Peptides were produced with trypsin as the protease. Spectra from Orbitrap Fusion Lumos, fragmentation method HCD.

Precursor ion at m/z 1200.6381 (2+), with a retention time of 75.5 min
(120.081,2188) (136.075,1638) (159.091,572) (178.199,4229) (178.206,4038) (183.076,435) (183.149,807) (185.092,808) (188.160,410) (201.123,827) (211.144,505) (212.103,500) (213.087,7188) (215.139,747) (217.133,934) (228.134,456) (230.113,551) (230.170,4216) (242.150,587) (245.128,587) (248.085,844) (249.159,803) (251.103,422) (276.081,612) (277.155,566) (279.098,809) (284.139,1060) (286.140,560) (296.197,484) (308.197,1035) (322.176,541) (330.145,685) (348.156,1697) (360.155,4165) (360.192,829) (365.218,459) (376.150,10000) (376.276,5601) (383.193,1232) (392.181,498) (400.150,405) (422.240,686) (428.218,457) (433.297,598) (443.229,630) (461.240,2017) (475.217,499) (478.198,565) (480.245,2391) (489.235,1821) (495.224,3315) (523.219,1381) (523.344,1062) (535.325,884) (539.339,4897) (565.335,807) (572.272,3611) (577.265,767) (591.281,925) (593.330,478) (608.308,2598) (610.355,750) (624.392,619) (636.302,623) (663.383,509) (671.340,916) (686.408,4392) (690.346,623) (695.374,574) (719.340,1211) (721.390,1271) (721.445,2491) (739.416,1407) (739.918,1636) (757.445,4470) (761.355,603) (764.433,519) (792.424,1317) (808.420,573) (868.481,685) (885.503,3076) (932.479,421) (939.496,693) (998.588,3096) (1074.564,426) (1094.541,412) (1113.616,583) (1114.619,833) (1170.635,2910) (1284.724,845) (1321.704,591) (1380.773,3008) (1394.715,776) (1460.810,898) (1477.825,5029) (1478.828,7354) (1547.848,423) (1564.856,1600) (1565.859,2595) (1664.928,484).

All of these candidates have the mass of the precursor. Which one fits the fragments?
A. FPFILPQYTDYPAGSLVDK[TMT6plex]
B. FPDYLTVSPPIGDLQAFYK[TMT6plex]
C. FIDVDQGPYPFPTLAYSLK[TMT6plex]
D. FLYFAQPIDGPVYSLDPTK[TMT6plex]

B, which is FPDYLTVSPPIGDLQAFYK[TMT6plex].

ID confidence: confident
Fragment annotation:
376.150 → internal PDY
1478.828 → y11 isotope
376.276 → y1
1477.825 → y11
539.339 → y2
757.445 → y4
686.408 → y3
230.170 → cleaved tag
360.155 → b3
495.224 → a4
998.588 → y6
885.503 → y5
1380.773 → y10
1170.635 → y8
608.308 → a5
1565.859 → y12 isotope
480.245 → internal PPIGD
120.081 → imm. F
489.235 → internal PDYL
136.075 → imm. Y
739.918 → y11 2+ isotope
1564.856 → y12
739.416 → y11 2+
523.219 → b4
383.193 → internal PIGD
719.340 → b6-H2O
308.197 → internal PPI
217.133 → a2
1460.810 → y11-NH3
868.481 → y5-NH3
636.302 → b5
245.128 → b2
1113.616 → y7
286.140 → internal IGD
392.181 → internal DYL
593.330 → internal PPIGDL
365.218 → internal PPIG